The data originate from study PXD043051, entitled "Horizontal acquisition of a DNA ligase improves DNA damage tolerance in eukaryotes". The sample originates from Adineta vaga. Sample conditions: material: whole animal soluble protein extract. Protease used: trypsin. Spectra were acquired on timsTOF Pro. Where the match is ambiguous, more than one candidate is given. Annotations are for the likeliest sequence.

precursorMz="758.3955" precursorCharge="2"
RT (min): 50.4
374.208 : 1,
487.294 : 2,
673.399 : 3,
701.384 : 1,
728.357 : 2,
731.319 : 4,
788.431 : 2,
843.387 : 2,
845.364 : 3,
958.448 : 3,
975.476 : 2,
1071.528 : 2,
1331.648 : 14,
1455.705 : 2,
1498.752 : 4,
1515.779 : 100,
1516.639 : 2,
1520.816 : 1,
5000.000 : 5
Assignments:
ion	m/z
y6	673.40
b6	728.36
y7	788.43
b7	843.39
prec	1515.78
Potential peptides:
  RIDEVDDLLTGNR, 60%
Precursor neutral mass: 1514.776 Da